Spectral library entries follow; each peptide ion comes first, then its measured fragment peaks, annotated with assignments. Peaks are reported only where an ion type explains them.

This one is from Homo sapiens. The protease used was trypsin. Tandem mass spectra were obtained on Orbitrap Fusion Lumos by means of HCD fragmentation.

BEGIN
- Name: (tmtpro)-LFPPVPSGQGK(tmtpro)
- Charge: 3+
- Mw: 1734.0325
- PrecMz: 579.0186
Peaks
x 120.081 rel 3 label imm(F)
x 157.097 rel 7 label int. PS-CO
x 167.082 rel 1 label int. PS-H2O
x 185.092 rel 7 label int. PS
x 186.087 rel 1 label int. GQ
x 224.103 rel 4 label int. PSG-H2O
x 242.113 rel 3 label int. PSG
x 273.119 rel 1 label int. SGQ
x 294.181 rel 3 label int. PPV
x 305.214 rel 4 label whole tag
x 310.190 rel 2 label y3-NH3^2
x 338.702 rel 1 label y4-NH3^2
x 370.172 rel 5 label int. PSGQ
x 390.304 rel 5 label a1
x 418.299 rel 26 label b1
x 430.252 rel 2 label y6-H2O^2
x 430.744 rel 3 label y6-NH3^2
x 439.257 rel 26 label y6^2
x 451.320 rel 8 label y1
x 508.342 rel 31 label y2
x 537.372 rel 6 label a2
x 565.367 rel 100 label b2
x 619.373 rel 3 label y3-NH3
x 636.400 rel 5 label y3
x 662.420 rel 5 label b3
x 676.395 rel 2 label y4-NH3
x 693.421 rel 16 label y4
x 762.441 rel 2 label y5-H2O
x 763.428 rel 2 label y5-NH3
x 780.453 rel 16 label y5
x 830.546 rel 9 label a5
x 858.540 rel 19 label b5
x 859.492 rel 2 label y6-H2O
x 860.483 rel 1 label y6-NH3
x 877.506 rel 24 label y6
END
Reliability: 99%

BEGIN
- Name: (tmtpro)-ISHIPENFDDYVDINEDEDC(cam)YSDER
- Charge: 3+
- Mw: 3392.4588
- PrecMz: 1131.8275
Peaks
x 110.071 rel 7 label imm(H)
x 136.076 rel 5 label imm(Y)
x 175.119 rel 13 label y1
x 199.108 rel 6 label int. PE-CO
x 227.102 rel 10 label int. PE
x 304.161 rel 54 label y2
x 321.698 rel 19 label b3^2
x 341.145 rel 24 label int. PEN
x 378.240 rel 11 label b4^2
x 390.304 rel 7 label a1
x 418.298 rel 25 label b1
x 488.214 rel 10 label y4-H2O
x 505.330 rel 23 label b2
x 506.221 rel 8 label y4
x 548.310 rel 7 label b7^2
x 548.810 rel 7 label b7^2+i
x 603.240 rel 16 label int. PENFD
x 614.394 rel 19 label a3
x 621.844 rel 6 label b8^2
x 622.345 rel 7 label b8^2+i
x 624.378 rel 13 label b3-H2O
x 642.389 rel 99 label b3
x 669.283 rel 7 label y5
x 679.358 rel 6 label b9^2
x 679.857 rel 9 label b9^2+i
x 718.267 rel 23 label int. PENFDD
x 727.478 rel 29 label a4
x 728.359 rel 6 label b10-NH3^2
x 736.870 rel 40 label b10^2
x 737.372 rel 44 label b10^2+i
x 755.473 rel 100 label b4
x 818.402 rel 6 label b11^2
x 829.313 rel 22 label y6
x 925.449 rel 13 label b13^2
x 925.951 rel 16 label b13^2+i
x 944.339 rel 10 label y7
x 1073.382 rel 21 label y8
x 1188.407 rel 16 label y9
x 1317.449 rel 11 label y10
x 1318.455 rel 13 label y10+i
x 1414.470 rel 6 label y11-NH3
x 1431.492 rel 28 label y11
x 1432.495 rel 40 label y11+i
x 1544.578 rel 11 label y12
x 1642.575 rel 5 label y13-NH3
x 1659.603 rel 27 label y13
x 1660.604 rel 40 label y13+i
x 1758.671 rel 7 label y14
x 1759.672 rel 14 label y14+i
END
Reliability: 99%

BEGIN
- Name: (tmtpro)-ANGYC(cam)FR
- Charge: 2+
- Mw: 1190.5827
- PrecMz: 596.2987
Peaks
x 120.081 rel 39 label imm(F)
x 136.076 rel 100 label imm(Y)
x 158.093 rel 18 label y1-NH3
x 175.119 rel 66 label y1
x 305.161 rel 30 label y2-NH3
x 305.214 rel 56 label whole tag
x 376.251 rel 16 label b1
x 465.190 rel 22 label y3-NH3
x 547.315 rel 31 label b3
x 682.384 rel 18 label a4
x 702.301 rel 20 label y5
x 710.379 rel 51 label b4
x 799.318 rel 16 label y6-NH3
x 816.344 rel 26 label y6
x 842.414 rel 20 label a5
x 870.408 rel 22 label b5
END
Reliability: 99%

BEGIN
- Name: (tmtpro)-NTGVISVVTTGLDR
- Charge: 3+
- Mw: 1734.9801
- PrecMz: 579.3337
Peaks
x 159.113 rel 8 label int. SV-CO
x 173.129 rel 3 label int. IS-CO
x 175.119 rel 23 label y1
x 183.113 rel 8 label int. IS-H2O
x 187.108 rel 4 label int. SV
x 201.123 rel 6 label int. IS
x 273.119 rel 5 label y2-NH3
x 305.215 rel 4 label whole tag
x 373.210 rel 2 label int. TTGL
x 419.257 rel 6 label b1
x 443.225 rel 2 label y4-NH3
x 460.251 rel 15 label y4
x 520.305 rel 3 label b2
x 561.299 rel 19 label y5
x 577.327 rel 66 label b3
x 648.400 rel 17 label a4
x 662.346 rel 56 label y6
x 676.395 rel 100 label b4
x 743.405 rel 3 label y7-H2O
x 744.387 rel 3 label y7-NH3
x 761.414 rel 65 label y7
x 789.478 rel 14 label b5
x 858.499 rel 32 label b6-H2O
x 860.482 rel 16 label y8
x 876.511 rel 12 label b6
x 929.509 rel 2 label y9-H2O
x 947.514 rel 40 label y9
x 957.566 rel 3 label b7-H2O
x 975.580 rel 3 label b7
x 1060.598 rel 9 label y10
END
Reliability: 99%

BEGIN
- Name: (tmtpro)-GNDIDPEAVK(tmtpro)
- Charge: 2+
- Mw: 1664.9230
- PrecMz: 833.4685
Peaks
x 298.140 rel 2 label int. PEA
x 305.214 rel 11 label whole tag
x 362.235 rel 3 label b1
x 451.320 rel 31 label y1
x 476.278 rel 4 label b2
x 550.388 rel 12 label y2
x 591.306 rel 35 label b3
x 621.425 rel 18 label y3
x 676.395 rel 3 label a4
x 704.386 rel 7 label b4
x 750.466 rel 3 label y4
x 802.390 rel 4 label b5-NH3
x 819.416 rel 91 label b5
x 824.461 rel 6 label precursor-H2O^2
x 847.520 rel 100 label y5
x 916.471 rel 3 label b6
x 962.546 rel 13 label y6
x 1045.511 rel 13 label b7
x 1075.629 rel 9 label y7
x 1088.552 rel 3 label a8
x 1116.546 rel 14 label b8
x 1190.657 rel 3 label y8
x 1215.614 rel 16 label b9
END
Reliability: 99%